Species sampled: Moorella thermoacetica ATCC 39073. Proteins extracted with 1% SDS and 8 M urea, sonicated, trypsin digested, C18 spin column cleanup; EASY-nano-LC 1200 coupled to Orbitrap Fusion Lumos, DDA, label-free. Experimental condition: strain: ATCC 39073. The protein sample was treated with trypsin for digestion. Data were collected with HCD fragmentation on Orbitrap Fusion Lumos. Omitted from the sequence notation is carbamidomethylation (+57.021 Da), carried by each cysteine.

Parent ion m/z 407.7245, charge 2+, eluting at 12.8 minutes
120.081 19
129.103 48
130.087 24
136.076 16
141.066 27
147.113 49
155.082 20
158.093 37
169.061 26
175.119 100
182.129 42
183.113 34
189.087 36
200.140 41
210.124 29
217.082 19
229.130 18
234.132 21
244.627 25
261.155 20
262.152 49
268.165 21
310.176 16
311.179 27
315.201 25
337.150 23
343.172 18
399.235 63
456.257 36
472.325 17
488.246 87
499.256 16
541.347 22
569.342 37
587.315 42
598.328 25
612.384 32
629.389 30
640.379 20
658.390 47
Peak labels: 175.119: y1 | 262.152: y2 | 488.246: y4 | 244.627: y4++ | 587.315: y5 | 158.093: y1-NH3 | 210.124: b2-H2O | 310.176: b3-NH3 | 200.140: a2
Peptide call: QVVPESR - strong, 95%
Formula: C34H59N11O12 | Calculated monoisotopic mass: 813.4345 Da | Precursor mass error: -0.0 ppm | Explained intensity: 33% | Observed mass: 813.434 Da | Residues whose order the peaks leave open: Q1-V2, P4-E5
Likely also present: RGELLAR (2+, m/z 407.75): 343.172: b3 | 456.257: b4 | 472.325: y4 | 569.342: b5 | 640.379: b6 | 658.390: y6